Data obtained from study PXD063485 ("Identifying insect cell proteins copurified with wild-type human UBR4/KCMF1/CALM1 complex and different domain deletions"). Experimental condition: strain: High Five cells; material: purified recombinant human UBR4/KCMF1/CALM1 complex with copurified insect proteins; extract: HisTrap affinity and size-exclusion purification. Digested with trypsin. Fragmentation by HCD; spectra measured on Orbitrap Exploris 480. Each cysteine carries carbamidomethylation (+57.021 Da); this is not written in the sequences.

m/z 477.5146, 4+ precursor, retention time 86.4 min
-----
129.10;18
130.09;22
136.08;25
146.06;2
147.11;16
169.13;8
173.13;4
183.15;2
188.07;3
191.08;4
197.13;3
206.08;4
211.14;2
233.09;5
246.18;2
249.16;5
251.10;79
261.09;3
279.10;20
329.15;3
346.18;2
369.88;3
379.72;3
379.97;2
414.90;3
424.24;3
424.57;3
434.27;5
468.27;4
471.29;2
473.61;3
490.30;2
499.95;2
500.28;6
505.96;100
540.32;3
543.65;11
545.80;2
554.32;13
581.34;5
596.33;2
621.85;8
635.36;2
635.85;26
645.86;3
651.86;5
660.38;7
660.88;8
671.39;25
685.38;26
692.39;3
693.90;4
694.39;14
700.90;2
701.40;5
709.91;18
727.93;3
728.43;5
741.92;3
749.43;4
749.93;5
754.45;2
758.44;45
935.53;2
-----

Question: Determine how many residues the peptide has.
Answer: A total of 15 residues.

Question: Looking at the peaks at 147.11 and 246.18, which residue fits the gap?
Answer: A difference of 99.07 is observed; it matches valine (V), residue mass 99.07.

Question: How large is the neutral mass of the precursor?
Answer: First m/z − 1.00728, then × 4: 1906.029 Da.

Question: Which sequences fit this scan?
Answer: DYIPVLRDQLREYVK (prob. 99%)

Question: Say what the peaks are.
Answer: 505.96 [y12^3], 251.10 [a2], 758.44 [y12^2], 685.38 [b11^2], 136.08 [imm(Y)], 130.09 [y1-17], 279.10 [b2], 129.10 [y1-18], 709.91 [y11^2], 147.11 [y1], 694.39 [y5], 543.65 [y13^3], 660.88 [y10^2 isotope], 169.13 [internal-PV-28], 660.38 [y10^2], 581.34 [internal-PVLRD], 749.93 [y12-17^2], 651.86 [y10-17^2], 468.27 [y7^2], 749.43 [y12-18^2], 197.13 [internal-PV], 473.61 [y11^3], 261.09 [b2-18], 379.72 [y12^4], 183.15 [internal-IP-28], 700.90 [y11-18^2], 935.53 [y7], 379.97 [y12^4 isotope], 246.18 [y2], 211.14 [internal-IP]